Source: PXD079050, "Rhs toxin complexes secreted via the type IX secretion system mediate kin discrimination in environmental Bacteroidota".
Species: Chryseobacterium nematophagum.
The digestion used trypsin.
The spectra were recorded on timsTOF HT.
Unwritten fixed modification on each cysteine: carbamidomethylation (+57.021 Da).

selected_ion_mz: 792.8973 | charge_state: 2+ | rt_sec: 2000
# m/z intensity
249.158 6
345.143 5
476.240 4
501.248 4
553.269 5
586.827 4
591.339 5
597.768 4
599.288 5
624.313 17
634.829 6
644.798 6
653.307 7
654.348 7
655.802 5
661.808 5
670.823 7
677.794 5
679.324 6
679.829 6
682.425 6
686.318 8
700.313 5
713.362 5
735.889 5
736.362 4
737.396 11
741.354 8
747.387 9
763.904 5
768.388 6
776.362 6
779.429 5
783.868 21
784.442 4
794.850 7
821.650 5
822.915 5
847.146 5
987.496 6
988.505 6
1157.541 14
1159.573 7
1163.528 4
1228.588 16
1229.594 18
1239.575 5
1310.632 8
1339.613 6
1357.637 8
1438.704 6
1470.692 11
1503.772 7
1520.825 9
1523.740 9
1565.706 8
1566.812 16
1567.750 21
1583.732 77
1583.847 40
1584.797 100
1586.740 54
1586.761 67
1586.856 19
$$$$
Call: NIQAGNSYLANYTR (prob. 90%)
PTMs: none
Molecular formula: C68H105N21O23
Monoisotopic mass: 1583.7692 Da
Precursor error: +6.8 ppm
Bonds covered: 6 of 13
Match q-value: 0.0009
Residues the ladder does not order: N1-I2, A4-N6, S7-Y8, N11-R14
Fragment matches: y11 = 1229.594, y5 = 624.313, y6 = 737.396, y12 = 1357.637, y12-NH3^2 = 670.823, y12-H2O = 1339.613, y12^2 M+1 = 679.829, y12^2 = 679.324, y8 M+1 = 988.505, y8 = 987.496, y4 = 553.269